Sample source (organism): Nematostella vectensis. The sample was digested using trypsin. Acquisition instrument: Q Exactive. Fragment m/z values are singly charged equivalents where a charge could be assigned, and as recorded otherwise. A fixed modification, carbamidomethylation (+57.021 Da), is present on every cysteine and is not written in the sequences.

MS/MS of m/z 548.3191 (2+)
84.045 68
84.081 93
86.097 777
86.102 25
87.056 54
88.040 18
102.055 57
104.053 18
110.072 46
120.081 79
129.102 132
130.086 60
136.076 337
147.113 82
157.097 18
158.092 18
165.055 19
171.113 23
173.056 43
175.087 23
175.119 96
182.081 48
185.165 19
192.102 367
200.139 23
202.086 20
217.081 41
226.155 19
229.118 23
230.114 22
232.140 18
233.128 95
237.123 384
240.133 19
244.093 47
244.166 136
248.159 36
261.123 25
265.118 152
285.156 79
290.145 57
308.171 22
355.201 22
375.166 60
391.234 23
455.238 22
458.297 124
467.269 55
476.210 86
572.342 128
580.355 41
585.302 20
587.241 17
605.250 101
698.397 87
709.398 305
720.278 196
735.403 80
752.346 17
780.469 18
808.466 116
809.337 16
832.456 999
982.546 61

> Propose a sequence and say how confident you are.
IGNIGHLFPK
Estimated confidence: secure

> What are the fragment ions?
84.08 [immonium K-NH3], 86.10 [immonium L/I], 87.06 [immonium N], 110.07 [immonium H], 120.08 [immonium F], 129.10 [y_1-H2O], 130.09 [y_1-NH3], 147.11 [y_1], 171.11 [b_2], 226.16 [y_2-H2O], 244.17 [y_2], 285.16 [b_3], 308.17 [IGH internal], 391.23 [y_3], 455.24 [GHLF internal], 698.40 [y_6], 982.55 [y_9]

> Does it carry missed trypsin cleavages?
None.

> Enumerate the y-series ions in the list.
y1, y2, y3, y6 and y9.

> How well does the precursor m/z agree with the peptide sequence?
From the calculated m/z, 548.3191, an error of 0.0 ppm follows.

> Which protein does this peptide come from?
Alanine--glyoxylate aminotransferase (NEMVEDRAFT_v1g170730, A7SHM7), residues 389 to 398.